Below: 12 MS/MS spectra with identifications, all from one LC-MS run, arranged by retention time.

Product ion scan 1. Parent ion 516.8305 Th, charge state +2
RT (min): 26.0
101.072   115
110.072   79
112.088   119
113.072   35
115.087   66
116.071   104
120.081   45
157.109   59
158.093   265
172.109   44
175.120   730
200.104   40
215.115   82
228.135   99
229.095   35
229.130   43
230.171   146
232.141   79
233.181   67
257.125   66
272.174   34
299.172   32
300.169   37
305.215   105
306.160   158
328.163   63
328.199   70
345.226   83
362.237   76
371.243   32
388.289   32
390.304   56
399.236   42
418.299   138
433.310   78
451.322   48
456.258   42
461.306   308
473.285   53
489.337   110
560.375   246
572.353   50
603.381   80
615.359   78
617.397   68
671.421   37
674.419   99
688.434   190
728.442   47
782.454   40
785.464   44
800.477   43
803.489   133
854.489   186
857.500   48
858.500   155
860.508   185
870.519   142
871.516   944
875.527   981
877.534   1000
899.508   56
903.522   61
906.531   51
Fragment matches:
* 175.12 = y1
* 232.14 = y2
* 345.23 = y3
* 473.29 = y4
* 572.35 = y5
* 671.42 = y6
* 362.24 = b1
* 461.31 = b2
* 560.38 = b3
* 688.43 = b4
* 157.11 = y1-H2O
* 158.09 = y1-NH3
* 215.12 = y2-NH3
* 328.20 = y3-NH3
* 456.26 = y4-NH3
* 433.31 = a2
* 299.17 = int QLG
* 101.07 = imm. Q
* 112.09 = imm. R-NH3
* 305.22 = whole tag
Putative peptide: (+304.21)-GVVQLGR (confident)
Mods: a TMTpro tag on the N-terminus; Share of listed intensity explained: 32%; Species: Mus musculus

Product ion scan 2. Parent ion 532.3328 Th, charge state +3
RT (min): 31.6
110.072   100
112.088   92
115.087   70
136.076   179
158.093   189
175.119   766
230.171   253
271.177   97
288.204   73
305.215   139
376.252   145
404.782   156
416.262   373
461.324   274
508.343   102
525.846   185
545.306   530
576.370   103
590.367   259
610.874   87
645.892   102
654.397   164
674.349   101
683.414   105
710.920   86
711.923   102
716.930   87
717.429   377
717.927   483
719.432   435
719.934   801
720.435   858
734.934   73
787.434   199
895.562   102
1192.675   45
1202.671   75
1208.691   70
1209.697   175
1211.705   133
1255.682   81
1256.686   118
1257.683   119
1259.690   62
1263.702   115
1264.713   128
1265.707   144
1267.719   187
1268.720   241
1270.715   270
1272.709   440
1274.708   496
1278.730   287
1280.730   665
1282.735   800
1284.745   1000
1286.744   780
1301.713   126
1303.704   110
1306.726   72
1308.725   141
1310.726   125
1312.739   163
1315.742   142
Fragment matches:
* 175.12 = y1
* 288.20 = y2
* 416.26 = y3
* 545.31 = y4
* 674.35 = y5
* 787.43 = y6
* 376.25 = b1
* 404.78 = b2^2+
* 461.32 = b3^2+
* 525.85 = b4^2+
* 590.37 = b5^2+
* 654.40 = b6^2+
* 158.09 = y1-NH3
* 271.18 = y2-NH3
* 112.09 = imm. R-NH3
* 305.22 = whole tag
Putative peptide: (+304.21)-AK(+304.21)LEEQLR (confident)
Mods: a TMTpro tag on the N-terminus and a TMTpro tag on K2; Share of listed intensity explained: 24%; Species: Mus musculus

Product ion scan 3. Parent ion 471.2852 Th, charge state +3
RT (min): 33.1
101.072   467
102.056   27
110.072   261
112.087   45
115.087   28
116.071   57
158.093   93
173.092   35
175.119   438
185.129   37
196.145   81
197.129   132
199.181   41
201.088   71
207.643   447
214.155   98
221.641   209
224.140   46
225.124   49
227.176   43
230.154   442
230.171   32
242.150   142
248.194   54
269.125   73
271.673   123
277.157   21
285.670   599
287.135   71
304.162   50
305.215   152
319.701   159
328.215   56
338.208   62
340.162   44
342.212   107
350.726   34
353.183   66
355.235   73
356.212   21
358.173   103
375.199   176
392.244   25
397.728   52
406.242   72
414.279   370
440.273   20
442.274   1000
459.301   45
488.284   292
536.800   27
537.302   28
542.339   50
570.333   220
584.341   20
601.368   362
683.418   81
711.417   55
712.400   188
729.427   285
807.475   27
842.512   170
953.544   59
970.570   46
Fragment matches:
* 175.12 = y1
* 304.16 = y2
* 375.20 = y3
* 488.28 = y4
* 601.37 = y5
* 729.43 = y6
* 842.51 = y7
* 970.57 = y8
* 442.27 = b1
* 221.64 = b1^2+
* 570.33 = b2
* 285.67 = b2^2+
* 683.42 = b3
* 342.21 = b3^2+
* 406.24 = b4^2+
* 158.09 = y1-NH3
* 287.14 = y2-NH3
* 358.17 = y3-NH3
* 584.34 = y5-NH3
* 711.42 = y6-H2O
* 712.40 = y6-NH3
* 356.21 = y6-H2O^2+
* 953.54 = y8-NH3
* 277.16 = b2-NH3^2+
* 397.73 = b4-NH3^2+
* 414.28 = a1
* 542.34 = a2
* 173.09 = int AE-CO
* 185.13 = int LA
* 199.18 = int LL-CO
* 201.09 = int AE
* 214.16 = int QL-CO
* 227.18 = int LL
* 242.15 = int QL
* 355.24 = int LQL
* 101.07 = imm. Q
* 102.06 = imm. E
* 110.07 = imm. H
* 112.09 = imm. R-NH3
* 305.22 = whole tag
Putative peptide: (+304.21)-HQLQLLAER (confident)
Mods: a TMTpro tag on the N-terminus; Share of listed intensity explained: 76%; Species: Mus musculus

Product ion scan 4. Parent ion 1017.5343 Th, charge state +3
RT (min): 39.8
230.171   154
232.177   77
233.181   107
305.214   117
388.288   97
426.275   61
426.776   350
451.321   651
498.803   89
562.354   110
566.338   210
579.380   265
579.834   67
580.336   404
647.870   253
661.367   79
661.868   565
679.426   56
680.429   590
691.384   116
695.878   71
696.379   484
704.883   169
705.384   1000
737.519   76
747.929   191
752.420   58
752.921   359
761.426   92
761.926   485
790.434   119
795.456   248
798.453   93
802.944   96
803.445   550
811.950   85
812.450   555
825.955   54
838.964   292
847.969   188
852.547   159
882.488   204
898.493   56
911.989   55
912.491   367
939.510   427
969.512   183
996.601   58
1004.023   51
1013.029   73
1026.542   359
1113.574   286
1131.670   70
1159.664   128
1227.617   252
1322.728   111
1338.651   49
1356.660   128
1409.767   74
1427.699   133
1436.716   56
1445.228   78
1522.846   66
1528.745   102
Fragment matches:
* 451.32 = y1
* 579.38 = y2
* 680.43 = y3
* 795.46 = y4
* 882.49 = y5
* 939.51 = y6
* 1026.54 = y7
* 1113.57 = y8
* 1227.62 = y9
* 1356.66 = y10
* 1427.70 = y11
* 1528.75 = y12
* 737.52 = b1
* 852.55 = b2
* 426.78 = b2^2+
* 996.60 = b4
* 498.80 = b4^2+
* 1159.66 = b5
* 580.34 = b5^2+
* 1322.73 = b6
* 661.87 = b6^2+
* 1409.77 = b7
* 705.38 = b7^2+
* 1522.85 = b8
* 761.93 = b8^2+
* 812.45 = b9^2+
* 847.97 = b10^2+
* 912.49 = b11^2+
* 969.51 = b12^2+
* 1013.03 = b13^2+
* 562.35 = y2-NH3
* 1338.65 = y10-H2O
* 696.38 = b7-H2O^2+
* 752.92 = b8-H2O^2+
* 803.45 = b9-H2O^2+
* 838.96 = b10-H2O^2+
* 1004.02 = b13-H2O^2+
* 1131.67 = a5
* 305.21 = whole tag
Putative peptide: (+304.21)-K(+304.21)DSGYYSLTAENSSGSDTQK(+304.21) (confident)
Mods: a TMTpro tag on the N-terminus, a TMTpro tag on K1 and a TMTpro tag on K20; Share of listed intensity explained: 81%; Species: Mus musculus

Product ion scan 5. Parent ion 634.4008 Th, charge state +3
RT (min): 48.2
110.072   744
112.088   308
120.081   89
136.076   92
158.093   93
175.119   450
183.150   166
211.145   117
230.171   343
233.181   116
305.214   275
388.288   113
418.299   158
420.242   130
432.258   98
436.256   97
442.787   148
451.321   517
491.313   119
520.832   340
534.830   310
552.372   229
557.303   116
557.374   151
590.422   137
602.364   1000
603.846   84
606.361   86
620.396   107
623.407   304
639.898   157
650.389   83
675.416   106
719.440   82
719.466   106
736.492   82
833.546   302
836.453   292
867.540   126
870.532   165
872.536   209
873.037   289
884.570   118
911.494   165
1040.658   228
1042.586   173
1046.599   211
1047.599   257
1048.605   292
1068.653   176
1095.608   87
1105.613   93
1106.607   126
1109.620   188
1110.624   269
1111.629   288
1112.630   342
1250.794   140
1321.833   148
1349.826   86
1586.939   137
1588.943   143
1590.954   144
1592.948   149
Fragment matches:
* 451.32 = y1
* 552.37 = y2
* 623.41 = y3
* 736.49 = y4
* 833.55 = y5
* 418.30 = b1
* 884.57 = b5
* 442.79 = b5^2+
* 491.31 = b6^2+
* 1068.65 = b7
* 534.83 = b7^2+
* 639.90 = b9^2+
* 1349.83 = b10
* 675.42 = b10^2+
* 719.47 = y4-NH3
* 557.37 = b2-NH3
* 867.54 = b5-NH3
* 1040.66 = a7
* 1321.83 = a10
* 112.09 = imm. R-NH3
* 305.21 = whole tag
Putative peptide: (+304.21)-LRPVNPSPLATK(+304.21) (confident)
Mods: a TMTpro tag on the N-terminus and a TMTpro tag on K12; Share of listed intensity explained: 32%; Species: Mus musculus

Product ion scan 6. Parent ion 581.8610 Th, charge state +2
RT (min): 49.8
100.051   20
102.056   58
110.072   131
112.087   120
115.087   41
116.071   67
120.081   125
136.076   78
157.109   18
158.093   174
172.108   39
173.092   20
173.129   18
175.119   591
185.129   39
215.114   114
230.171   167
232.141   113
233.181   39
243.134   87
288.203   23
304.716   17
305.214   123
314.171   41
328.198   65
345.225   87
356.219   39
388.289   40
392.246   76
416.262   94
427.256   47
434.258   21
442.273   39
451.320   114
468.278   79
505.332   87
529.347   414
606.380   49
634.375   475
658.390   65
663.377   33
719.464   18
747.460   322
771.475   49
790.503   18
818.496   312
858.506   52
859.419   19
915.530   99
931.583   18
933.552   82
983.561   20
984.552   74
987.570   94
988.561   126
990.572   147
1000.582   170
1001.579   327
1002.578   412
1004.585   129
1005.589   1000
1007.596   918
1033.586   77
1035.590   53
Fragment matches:
* 175.12 = y1
* 232.14 = y2
* 345.23 = y3
* 416.26 = y4
* 529.35 = y5
* 658.39 = y6
* 771.48 = y7
* 392.25 = b1
* 505.33 = b2
* 634.38 = b3
* 747.46 = b4
* 818.50 = b5
* 931.58 = b6
* 157.11 = y1-H2O
* 158.09 = y1-NH3
* 215.11 = y2-NH3
* 328.20 = y3-NH3
* 606.38 = a3
* 719.46 = a4
* 790.50 = a5
* 314.17 = int ELA
* 356.22 = int LEL
* 427.26 = int LELA
* 102.06 = imm. E
* 112.09 = imm. R-NH3
* 305.21 = whole tag
Putative peptide: (+304.21)-SLELAIGR (confident)
Mods: a TMTpro tag on the N-terminus; Share of listed intensity explained: 42%; Species: Mus musculus

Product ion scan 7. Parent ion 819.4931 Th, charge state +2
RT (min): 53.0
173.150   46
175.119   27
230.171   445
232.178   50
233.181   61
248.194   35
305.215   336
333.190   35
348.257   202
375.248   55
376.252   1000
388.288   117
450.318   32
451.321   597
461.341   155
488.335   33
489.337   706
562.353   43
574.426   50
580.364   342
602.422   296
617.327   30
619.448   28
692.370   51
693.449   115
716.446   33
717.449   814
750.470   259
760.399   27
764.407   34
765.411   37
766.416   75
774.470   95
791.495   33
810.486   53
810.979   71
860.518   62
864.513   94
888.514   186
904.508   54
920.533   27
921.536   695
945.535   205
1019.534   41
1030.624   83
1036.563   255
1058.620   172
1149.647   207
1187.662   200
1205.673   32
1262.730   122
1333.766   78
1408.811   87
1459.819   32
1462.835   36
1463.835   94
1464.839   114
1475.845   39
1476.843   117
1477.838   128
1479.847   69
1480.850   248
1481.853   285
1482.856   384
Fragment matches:
* 451.32 = y1
* 580.36 = y2
* 693.45 = y3
* 750.47 = y4
* 864.51 = y5
* 921.54 = y6
* 1036.56 = y7
* 1149.65 = y8
* 1262.73 = y9
* 376.25 = b1
* 489.34 = b2
* 602.42 = b3
* 717.45 = b4
* 774.47 = b5
* 888.51 = b6
* 945.54 = b7
* 1058.62 = b8
* 1187.66 = b9
* 562.35 = y2-H2O
* 904.51 = y6-NH3
* 1019.53 = y7-NH3
* 348.26 = a1
* 461.34 = a2
* 574.43 = a3
* 860.52 = a6
* 1030.62 = a8
* 810.49 = precursor-H2O^2+
* 810.98 = precursor-NH3^2+
* 305.22 = whole tag
Putative peptide: (+304.21)-AILDGNGLEK(+304.21) (confident)
Mods: a TMTpro tag on the N-terminus and a TMTpro tag on K10; Share of listed intensity explained: 71%; Species: Mus musculus

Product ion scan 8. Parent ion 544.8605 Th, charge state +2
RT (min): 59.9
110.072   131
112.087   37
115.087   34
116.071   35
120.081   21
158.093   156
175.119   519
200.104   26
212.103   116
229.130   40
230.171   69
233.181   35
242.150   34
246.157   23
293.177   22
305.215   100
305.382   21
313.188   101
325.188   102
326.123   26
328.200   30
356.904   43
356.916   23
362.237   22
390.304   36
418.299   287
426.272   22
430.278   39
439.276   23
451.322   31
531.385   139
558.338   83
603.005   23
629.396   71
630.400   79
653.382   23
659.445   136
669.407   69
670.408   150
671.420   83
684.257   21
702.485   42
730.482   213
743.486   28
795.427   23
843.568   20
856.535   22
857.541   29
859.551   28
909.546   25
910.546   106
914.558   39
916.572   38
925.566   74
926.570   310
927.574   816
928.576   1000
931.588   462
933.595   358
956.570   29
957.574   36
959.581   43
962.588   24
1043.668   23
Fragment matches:
* 175.12 = y1
* 246.16 = y2
* 430.28 = y4
* 558.34 = y5
* 671.42 = y6
* 418.30 = b1
* 531.39 = b2
* 659.45 = b3
* 730.48 = b4
* 843.57 = b5
* 158.09 = y1-NH3
* 229.13 = y2-NH3
* 390.30 = a1
* 702.49 = a4
* 313.19 = int LQA
* 426.27 = int LQAL
* 112.09 = imm. R-NH3
* 305.22 = whole tag
Putative peptide: (+304.21)-LLQALAR (fairly confident); alternatively (+304.21)-LLQAIAR (doubtful)
Mass alone cannot separate the I and L versions.
Mods: a TMTpro tag on the N-terminus; Share of listed intensity explained: 30%

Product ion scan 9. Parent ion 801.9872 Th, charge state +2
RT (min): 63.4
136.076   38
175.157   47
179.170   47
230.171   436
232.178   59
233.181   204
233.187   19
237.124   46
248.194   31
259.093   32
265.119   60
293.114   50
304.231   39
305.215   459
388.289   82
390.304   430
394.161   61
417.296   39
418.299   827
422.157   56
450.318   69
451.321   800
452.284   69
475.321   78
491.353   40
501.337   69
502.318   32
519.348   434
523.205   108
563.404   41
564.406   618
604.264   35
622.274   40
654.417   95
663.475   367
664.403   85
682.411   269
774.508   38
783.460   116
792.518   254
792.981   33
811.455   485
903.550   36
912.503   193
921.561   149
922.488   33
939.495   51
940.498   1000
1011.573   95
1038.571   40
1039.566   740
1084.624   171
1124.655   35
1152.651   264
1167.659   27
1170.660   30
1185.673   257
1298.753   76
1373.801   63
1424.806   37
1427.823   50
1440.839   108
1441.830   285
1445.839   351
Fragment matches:
* 451.32 = y1
* 564.41 = y2
* 663.48 = y3
* 792.52 = y4
* 921.56 = y5
* 1084.62 = y6
* 1185.67 = y7
* 418.30 = b1
* 519.35 = b2
* 682.41 = b3
* 811.46 = b4
* 940.50 = b5
* 1039.57 = b6
* 1152.65 = b7
* 774.51 = y4-H2O
* 903.55 = y5-H2O
* 1167.66 = y7-H2O
* 501.34 = b2-H2O
* 664.40 = b3-H2O
* 922.49 = b5-H2O
* 390.30 = a1
* 491.35 = a2
* 654.42 = a3
* 783.46 = a4
* 912.50 = a5
* 1011.57 = a6
* 1124.66 = a7
* 792.98 = precursor-H2O^2+
* 237.12 = int TY-CO
* 259.09 = int EE
* 265.12 = int TY
* 293.11 = int YE
* 394.16 = int TYE
* 422.16 = int YEE
* 523.21 = int TYEE
* 136.08 = imm. Y
* 305.22 = whole tag
Putative peptide: (+304.21)-LTYEEVLK(+304.21) (confident)
Mods: a TMTpro tag on the N-terminus and a TMTpro tag on K8; Share of listed intensity explained: 78%; Species: Mus musculus

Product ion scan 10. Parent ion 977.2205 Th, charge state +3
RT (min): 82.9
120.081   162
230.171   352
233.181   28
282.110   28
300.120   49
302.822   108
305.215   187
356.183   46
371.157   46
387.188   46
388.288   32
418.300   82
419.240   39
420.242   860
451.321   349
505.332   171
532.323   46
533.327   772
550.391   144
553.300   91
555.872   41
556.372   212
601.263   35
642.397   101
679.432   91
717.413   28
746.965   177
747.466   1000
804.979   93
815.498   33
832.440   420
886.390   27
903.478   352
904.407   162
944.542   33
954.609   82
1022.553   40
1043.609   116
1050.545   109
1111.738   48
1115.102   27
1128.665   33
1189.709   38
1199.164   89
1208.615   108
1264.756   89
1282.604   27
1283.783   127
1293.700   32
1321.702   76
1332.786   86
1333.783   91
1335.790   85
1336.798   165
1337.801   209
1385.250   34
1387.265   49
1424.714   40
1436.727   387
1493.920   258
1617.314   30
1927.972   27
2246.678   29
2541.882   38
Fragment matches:
* 451.32 = y1
* 550.39 = y2
* 679.43 = y3
* 1111.74 = y4
* 556.37 = y4^2+
* 1283.78 = y6
* 642.40 = y6^2+
* 1493.92 = y8
* 747.47 = y8^2+
* 804.98 = y9^2+
* 1199.16 = y17^2+
* 420.24 = b1
* 533.33 = b2
* 717.41 = b4
* 832.44 = b5
* 903.48 = b6
* 1050.55 = b7
* 1208.62 = b9
* 1321.70 = b10
* 1436.73 = b11
* 505.33 = a2
* 1022.55 = a7
* 1293.70 = a10
* 282.11 = int PSD-H2O
* 300.12 = int PSD
* 371.16 = int PSDA
* 387.19 = int TGLD
* 815.50 = int PLGDK(+304.21)
* 944.54 = int PLGDK(+304.21)E
* 120.08 = imm. F
* 305.22 = whole tag
Putative peptide: (+304.21)-DIPSDAFTGLDPLGDK(+304.21)EVK(+304.21) (confident)
Mods: a TMTpro tag on the N-terminus, a TMTpro tag on K16 and a TMTpro tag on K19; Share of listed intensity explained: 72%; Species: Mus musculus

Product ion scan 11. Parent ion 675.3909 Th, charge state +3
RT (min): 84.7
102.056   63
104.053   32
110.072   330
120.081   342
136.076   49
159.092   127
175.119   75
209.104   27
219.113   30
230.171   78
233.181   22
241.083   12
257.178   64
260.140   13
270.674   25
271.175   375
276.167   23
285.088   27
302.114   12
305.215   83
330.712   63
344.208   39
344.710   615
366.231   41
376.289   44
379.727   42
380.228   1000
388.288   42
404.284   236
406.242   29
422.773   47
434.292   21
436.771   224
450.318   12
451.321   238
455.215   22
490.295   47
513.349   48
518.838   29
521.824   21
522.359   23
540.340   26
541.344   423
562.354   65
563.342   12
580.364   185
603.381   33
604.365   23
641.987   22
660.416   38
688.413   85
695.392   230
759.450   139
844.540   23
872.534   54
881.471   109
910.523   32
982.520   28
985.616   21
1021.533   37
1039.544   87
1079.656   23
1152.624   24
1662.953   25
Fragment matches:
* 451.32 = y1
* 580.36 = y2
* 695.39 = y3
* 881.47 = y4
* 982.52 = y5
* 1039.54 = y6
* 1152.62 = y7
* 404.28 = b1
* 541.34 = b2
* 271.18 = b2^2+
* 688.41 = b3
* 344.71 = b3^2+
* 759.45 = b4
* 380.23 = b4^2+
* 872.53 = b5
* 436.77 = b5^2+
* 985.62 = b6
* 521.82 = b7^2+
* 434.29 = y1-NH3
* 562.35 = y2-H2O
* 563.34 = y2-NH3
* 1021.53 = y6-H2O
* 376.29 = a1
* 513.35 = a2
* 660.42 = a3
* 844.54 = a5
* 219.11 = int FA
* 302.11 = int WD
* 102.06 = imm. E
* 110.07 = imm. H
* 120.08 = imm. F
* 159.09 = imm. W
* 305.22 = whole tag
Putative peptide: (+304.21)-VHFALLGTWDEK(+304.21) (confident)
Mods: a TMTpro tag on the N-terminus and a TMTpro tag on K12; Share of listed intensity explained: 83%; Species: Mus musculus

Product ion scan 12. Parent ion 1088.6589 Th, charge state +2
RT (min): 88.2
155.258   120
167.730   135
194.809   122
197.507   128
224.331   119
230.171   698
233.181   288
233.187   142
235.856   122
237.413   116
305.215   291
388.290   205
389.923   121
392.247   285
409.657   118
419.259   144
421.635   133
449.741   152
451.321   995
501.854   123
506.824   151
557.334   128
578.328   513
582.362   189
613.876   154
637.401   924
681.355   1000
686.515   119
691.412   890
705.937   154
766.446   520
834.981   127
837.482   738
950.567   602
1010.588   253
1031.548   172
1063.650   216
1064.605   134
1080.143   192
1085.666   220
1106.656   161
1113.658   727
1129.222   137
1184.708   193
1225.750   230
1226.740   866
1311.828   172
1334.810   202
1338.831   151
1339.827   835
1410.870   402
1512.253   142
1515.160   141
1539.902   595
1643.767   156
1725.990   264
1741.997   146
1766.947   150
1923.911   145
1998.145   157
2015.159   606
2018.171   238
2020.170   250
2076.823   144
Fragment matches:
* 451.32 = y1
* 637.40 = y2
* 766.45 = y3
* 837.48 = y4
* 950.57 = y5
* 1063.65 = y6
* 419.26 = b1
* 681.36 = b3
* 1113.66 = b4
* 1226.74 = b5
* 613.88 = b5^2+
* 1339.83 = b6
* 1410.87 = b7
* 705.94 = b7^2+
* 1539.90 = b8
* 1725.99 = b9
* 1085.67 = a4
* 1311.83 = a6
* 1080.14 = precursor-NH3^2+
* 305.22 = whole tag
Putative peptide: (+304.21)-NFDK(+304.21)ILAEWK(+304.21) (confident)
Mods: a TMTpro tag on the N-terminus, a TMTpro tag on K4 and a TMTpro tag on K10; Share of listed intensity explained: 52%

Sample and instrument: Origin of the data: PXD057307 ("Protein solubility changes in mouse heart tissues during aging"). The sample was prepared from Mus musculus. The study examines how protein solubility changes in mouse heart tissue with aging, profiling soluble and insoluble protein fractions. Samples from different ages were labeled with 18-plex TMT, pooled and fractionated, so each run holds all conditions. Recorded for this sample: material: heart tissue; fraction: 40. For digestion, trypsin was used. Instrument = Q Exactive HF; fragmentation = HCD.